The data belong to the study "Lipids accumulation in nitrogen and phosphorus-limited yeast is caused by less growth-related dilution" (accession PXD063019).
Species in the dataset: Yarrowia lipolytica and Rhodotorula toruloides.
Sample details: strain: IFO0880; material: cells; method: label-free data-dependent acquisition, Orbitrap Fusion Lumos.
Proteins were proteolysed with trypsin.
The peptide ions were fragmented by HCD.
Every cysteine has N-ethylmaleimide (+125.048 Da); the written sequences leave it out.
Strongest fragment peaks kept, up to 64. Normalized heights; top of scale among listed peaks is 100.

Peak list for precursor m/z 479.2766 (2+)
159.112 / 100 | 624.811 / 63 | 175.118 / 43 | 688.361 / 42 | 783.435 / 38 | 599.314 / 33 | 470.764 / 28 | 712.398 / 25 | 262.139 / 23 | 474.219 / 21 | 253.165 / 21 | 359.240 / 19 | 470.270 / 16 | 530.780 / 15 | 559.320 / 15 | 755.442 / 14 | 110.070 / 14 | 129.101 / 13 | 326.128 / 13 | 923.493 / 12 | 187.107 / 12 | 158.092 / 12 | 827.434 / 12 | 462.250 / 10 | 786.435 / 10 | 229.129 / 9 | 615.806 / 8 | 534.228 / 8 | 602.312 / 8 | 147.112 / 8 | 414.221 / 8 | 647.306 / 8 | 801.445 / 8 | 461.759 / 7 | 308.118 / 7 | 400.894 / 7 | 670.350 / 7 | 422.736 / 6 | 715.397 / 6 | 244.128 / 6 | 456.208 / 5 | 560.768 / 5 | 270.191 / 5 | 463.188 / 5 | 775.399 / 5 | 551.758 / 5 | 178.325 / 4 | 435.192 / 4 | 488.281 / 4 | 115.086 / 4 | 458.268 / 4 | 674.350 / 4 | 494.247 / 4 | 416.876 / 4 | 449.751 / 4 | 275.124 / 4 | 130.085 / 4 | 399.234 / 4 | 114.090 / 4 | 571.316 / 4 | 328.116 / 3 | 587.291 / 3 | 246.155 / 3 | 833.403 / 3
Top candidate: LREAELAR, confident
PTMs: none; Chemical formula: C40H72N14O13; Calculated monoisotopic mass: 956.5403 Da; Backbone bonds with an ion: 7 of 7; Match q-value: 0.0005; Precursor neutral mass: 956.539 Da; Order not fixed by the main ion series: none
Interpreted peaks: y1-NH3 (158.092); y1 (175.118); y2-NH3 (229.129); y2 (246.155); b2-NH3 (253.165); b2 (270.191); y3 (359.240); b3 (399.234); y7-NH3++ (414.221); y7++ (422.736); b4 (470.270); p-NH3++ (470.764); y4 (488.281); y5 (559.320); a5 (571.316); b5 (599.314); y6-H2O (670.350); y6 (688.361); b6 (712.398); a7 (755.442); b7 (783.435); y7-NH3 (827.434)